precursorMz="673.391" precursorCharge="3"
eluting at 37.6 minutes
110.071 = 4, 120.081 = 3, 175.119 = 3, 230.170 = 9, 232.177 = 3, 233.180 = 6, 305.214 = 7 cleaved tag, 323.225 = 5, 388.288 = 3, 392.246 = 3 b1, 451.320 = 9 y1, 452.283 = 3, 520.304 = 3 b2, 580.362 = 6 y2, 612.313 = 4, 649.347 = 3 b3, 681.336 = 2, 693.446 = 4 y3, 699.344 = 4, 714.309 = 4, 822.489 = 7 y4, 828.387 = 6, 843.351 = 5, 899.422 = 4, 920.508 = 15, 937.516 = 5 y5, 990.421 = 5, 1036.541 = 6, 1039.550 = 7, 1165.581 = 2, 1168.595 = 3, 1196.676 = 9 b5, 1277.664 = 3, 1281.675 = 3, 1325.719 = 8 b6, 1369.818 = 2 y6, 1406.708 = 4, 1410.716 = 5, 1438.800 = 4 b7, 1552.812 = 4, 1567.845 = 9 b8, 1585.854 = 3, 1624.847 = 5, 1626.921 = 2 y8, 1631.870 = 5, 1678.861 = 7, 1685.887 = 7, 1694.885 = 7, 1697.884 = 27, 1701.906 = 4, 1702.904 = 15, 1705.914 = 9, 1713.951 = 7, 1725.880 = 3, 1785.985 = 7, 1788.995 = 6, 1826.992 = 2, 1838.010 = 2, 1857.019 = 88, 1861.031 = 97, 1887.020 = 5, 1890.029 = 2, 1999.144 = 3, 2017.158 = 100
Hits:
  (+304.21)-SQEK(+304.21)DELEK(+304.21) (confidence 90%)
PTMs: a TMTpro tag on the N-terminus, a TMTpro tag on K4 and a TMTpro tag on K9; Chemical formula: C69[13C]21H151N15[15N]6O29; Calculated mass: 2017.1513 Da; Intensity explained: 13%; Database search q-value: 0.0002; Protein: Apoptotic chromatin condensation inducer in the nucleus (Acin1, E9PST5); Taxon: Rattus norvegicus; Observed mass: 2017.151 Da

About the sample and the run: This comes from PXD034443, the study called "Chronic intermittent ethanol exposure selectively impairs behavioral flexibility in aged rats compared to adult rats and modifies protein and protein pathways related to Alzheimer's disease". In terms of species, the sample is from Rattus norvegicus. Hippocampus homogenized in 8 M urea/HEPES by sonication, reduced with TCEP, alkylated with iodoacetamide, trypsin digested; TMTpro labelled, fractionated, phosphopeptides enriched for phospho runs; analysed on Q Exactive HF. Recorded for this sample: material: hippocampus; time: aged (70 weeks old at start); tmt mix: ethanol gavage and water gavage rats; fraction: 21. Proteolytic enzyme: trypsin. MS used: Q Exactive HF.